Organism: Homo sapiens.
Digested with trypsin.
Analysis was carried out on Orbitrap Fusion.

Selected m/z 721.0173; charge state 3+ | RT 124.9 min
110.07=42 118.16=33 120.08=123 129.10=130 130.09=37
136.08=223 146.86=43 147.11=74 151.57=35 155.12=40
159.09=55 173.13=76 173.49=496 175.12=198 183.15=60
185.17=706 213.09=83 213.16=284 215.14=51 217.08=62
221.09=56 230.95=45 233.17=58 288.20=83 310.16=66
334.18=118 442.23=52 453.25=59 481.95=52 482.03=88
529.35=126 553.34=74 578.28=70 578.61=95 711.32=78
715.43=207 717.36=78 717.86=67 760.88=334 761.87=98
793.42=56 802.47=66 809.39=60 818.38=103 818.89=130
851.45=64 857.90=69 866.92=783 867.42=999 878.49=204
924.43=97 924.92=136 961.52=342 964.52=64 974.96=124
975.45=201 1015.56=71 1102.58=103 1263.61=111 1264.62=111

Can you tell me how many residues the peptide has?
19 residues in total.

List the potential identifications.
#1 LVTDPDSGLC[+58.0055]SHYWGAIIR - confident, 99%

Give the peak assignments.
175.12 -> y1; 288.20 -> y2; 529.35 -> y5; 715.43 -> y6; 878.49 -> y7; 1015.56 -> y8; 1102.58 -> y9; 1263.61 -> y10; 717.36 -> y12++; 760.88 -> y13++; 818.38 -> y14++; 866.92 -> y15++; 924.43 -> y16++; 974.96 -> y17++; 213.16 -> b2; 809.39 -> y14-H2O++; 857.90 -> y15-H2O++; 185.17 -> a2; 213.09 -> DP internal; 217.08 -> TD internal; 110.07 -> imm. H; 136.08 -> imm. Y; 159.09 -> imm. W; 867.42 -> y15++ iso1; 924.92 -> y16++ iso1; 1264.62 -> y10 iso1

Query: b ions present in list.
b2.

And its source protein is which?
Afadin (AFDN, P55196), residues 802 to 820.

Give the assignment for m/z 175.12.
m/z: 175.12 | Ion: y1 | Description: the last residue (R), charge 1+

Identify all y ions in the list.
y1, y2, y5, y6, y7, y8, y9, y10, y12, y13, y14, y15, y16 and y17.